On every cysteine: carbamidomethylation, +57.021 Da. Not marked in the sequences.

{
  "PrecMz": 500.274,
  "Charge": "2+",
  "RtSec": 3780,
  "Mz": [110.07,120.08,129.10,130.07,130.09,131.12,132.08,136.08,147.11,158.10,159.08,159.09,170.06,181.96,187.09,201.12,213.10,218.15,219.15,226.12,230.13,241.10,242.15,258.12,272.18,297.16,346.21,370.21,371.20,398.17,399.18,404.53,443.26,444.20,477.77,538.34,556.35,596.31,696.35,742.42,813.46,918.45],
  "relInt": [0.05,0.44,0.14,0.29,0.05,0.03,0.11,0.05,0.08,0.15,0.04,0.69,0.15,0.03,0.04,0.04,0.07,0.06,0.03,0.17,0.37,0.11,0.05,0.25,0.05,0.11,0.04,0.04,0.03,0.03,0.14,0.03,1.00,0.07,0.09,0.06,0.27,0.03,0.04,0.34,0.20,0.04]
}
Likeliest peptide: WAWLPQAK, probability 99%
Intensity explained: 63%
Cleavages seen: 7 of 7
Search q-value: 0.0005
Measured neutral mass: 998.533 Da
Cleavage: one end was not made by the enzyme
Stretches of unproven order: none
Labelled peaks:
129.10 y1-H2O
130.09 y1-NH3
147.11 y1
159.09 W immonium
201.12 y2-NH3
218.15 y2
226.12 int. PQ
230.13 a2
258.12 b2
297.16 int. PQA
346.21 y3
443.26 y4
444.20 b3
556.35 y5
742.42 y6
813.46 y7

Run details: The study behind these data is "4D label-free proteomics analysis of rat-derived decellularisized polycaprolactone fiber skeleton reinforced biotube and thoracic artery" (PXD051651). The sample comes from Rattus norvegicus. Conditions of this sample: material: decellularized polycaprolactone fiber reinforced biotube. The proteins had been digested by trypsin. Fragment spectra were generated by HCD and measured on Orbitrap Fusion.